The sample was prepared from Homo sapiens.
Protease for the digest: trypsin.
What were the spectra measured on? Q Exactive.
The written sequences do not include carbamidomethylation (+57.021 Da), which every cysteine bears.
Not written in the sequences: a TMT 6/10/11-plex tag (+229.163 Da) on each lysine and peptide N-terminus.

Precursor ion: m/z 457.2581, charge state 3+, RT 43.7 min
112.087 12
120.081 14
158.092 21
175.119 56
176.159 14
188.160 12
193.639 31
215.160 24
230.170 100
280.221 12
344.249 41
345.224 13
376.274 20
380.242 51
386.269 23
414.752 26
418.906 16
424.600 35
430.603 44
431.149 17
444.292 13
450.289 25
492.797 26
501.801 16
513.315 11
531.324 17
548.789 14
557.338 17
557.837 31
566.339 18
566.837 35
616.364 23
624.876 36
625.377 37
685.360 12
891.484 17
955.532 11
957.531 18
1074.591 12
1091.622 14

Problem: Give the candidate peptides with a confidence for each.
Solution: {"KGDS[+79.9663]VGLR": "99%"}

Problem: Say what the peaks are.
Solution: y1 (175.119), y3 (345.224), y4 (444.292), b3^2 (380.242), y1-17 (158.092), y5-98 (513.315), y7-98 (685.360), b4-98^2 (414.752), b6-98^2 (492.797), p-98^3 (424.600), immonium R-17 (112.087), intact tag (230.170)

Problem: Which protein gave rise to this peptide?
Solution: Tight junction protein 2 (TJP2, Q9UDY2), residues 517 to 524 (other genes whose proteins hold it: 1).

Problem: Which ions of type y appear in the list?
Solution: y1, y3 and y4.

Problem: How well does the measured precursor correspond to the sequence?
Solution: The calculated m/z equals 457.2583; accordingly, the error equals -0.5 ppm.

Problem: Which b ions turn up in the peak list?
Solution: b3.